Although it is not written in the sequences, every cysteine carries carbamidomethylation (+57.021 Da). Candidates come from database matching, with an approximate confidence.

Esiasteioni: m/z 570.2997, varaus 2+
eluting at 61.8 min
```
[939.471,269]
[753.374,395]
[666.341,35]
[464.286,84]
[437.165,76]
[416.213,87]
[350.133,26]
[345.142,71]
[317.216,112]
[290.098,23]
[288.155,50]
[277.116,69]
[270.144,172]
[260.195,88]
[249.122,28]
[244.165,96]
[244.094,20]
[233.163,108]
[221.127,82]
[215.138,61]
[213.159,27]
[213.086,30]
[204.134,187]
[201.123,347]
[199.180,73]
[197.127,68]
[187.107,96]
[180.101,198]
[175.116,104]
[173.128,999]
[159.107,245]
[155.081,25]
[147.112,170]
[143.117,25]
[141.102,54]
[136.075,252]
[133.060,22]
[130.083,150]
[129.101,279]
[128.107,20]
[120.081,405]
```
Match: SLSVSSDFLGK
Conf.: 0.99
Modified residues: none | Molecular formula: C50H82N12O18 | Monoisotopic mass: 1138.5870 Da | Precursor neutral mass: 1138.585 Da | Order not shown by the fragments: S1-L2, S6-D7
Peak annotations:
```
[939.471,269] = y9
[753.374,395] = y7
[666.341,35] = y6
[464.286,84] = y4
[437.165,76] = SSDF internal
[416.213,87] = unassigned
[350.133,26] = SDF internal
[345.142,71] = unassigned
[317.216,112] = y3
[290.098,23] = SSD internal
[288.155,50] = b3
[277.116,69] = unassigned
[270.144,172] = b3-H2O
[260.195,88] = unassigned
[249.122,28] = unassigned
[244.165,96] = unassigned
[244.094,20] = unassigned
[233.163,108] = unassigned
[221.127,82] = unassigned
[215.138,61] = unassigned
[213.159,27] = unassigned
[213.086,30] = unassigned
[204.134,187] = y2
[201.123,347] = b2
[199.180,73] = unassigned
[197.127,68] = unassigned
[187.107,96] = y2-NH3
[180.101,198] = unassigned
[175.116,104] = unassigned
[173.128,999] = a2
[159.107,245] = unassigned
[155.081,25] = unassigned
[147.112,170] = y1
[143.117,25] = unassigned
[141.102,54] = unassigned
[136.075,252] = unassigned
[133.060,22] = unassigned
[130.083,150] = unassigned
[129.101,279] = y1-H2O
[128.107,20] = unassigned
[120.081,405] = immonium F
```

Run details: Source organism: Mus musculus. Urea lysis, DTT/IAM, trypsin bead digestion, desalting and TiO2 phosphopeptide enrichment on AssayMAP Bravo; nanoLC (90 min gradient) on Q Exactive Plus, data-dependent HCD. The protease here was trypsin.